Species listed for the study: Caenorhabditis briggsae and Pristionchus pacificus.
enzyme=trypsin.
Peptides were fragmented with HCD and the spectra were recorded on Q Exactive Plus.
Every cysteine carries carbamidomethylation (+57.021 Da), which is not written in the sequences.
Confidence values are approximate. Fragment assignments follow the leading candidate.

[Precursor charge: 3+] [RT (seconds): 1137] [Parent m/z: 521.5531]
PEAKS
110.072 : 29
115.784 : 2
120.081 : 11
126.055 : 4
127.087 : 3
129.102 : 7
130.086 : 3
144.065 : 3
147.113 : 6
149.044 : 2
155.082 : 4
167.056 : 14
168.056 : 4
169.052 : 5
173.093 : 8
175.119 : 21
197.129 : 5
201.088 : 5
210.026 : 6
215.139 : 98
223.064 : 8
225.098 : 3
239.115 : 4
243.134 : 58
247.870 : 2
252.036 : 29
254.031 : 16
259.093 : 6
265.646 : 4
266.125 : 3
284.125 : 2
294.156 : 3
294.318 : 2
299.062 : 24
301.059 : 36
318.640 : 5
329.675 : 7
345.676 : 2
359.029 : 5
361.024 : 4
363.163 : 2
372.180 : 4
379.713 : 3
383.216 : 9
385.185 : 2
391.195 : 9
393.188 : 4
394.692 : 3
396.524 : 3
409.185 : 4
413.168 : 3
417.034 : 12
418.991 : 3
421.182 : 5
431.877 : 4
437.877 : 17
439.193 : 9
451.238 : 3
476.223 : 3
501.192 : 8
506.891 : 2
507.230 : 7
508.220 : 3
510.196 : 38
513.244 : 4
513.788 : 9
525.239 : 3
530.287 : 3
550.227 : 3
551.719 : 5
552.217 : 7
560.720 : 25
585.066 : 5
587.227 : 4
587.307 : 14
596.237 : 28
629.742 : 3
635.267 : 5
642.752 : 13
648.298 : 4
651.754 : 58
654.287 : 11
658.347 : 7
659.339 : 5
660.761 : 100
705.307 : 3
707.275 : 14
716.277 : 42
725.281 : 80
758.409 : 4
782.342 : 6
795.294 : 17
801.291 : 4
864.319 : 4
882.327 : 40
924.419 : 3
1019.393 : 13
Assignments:
110.072: immonium H
155.082: int. AT-H2O
173.093: int. AT
175.119: y1
201.088: int. EA
215.139: a2
225.098: int. HS
239.115: int. TH
243.134: b2
259.093: int. EE
372.180: b3
391.195: y3
439.193: int. EATH
501.192: y8-H2O++
510.196: y8++
551.719: y9-H2O++
560.720: y9++
596.237: y10++
635.267: y5
651.754: y11-H2O++
660.761: y11++
716.277: y12-H2O++
725.281: y12++
795.294: y6
864.319: y7-H2O
882.327: y7
1019.393: y8
Match: LEEATHSCDESER
Probability: 99%
Other contenders: n/a
Modifications: only the fixed ones
Share of listed intensity explained: 61%
Measured neutral mass: 1561.637 Da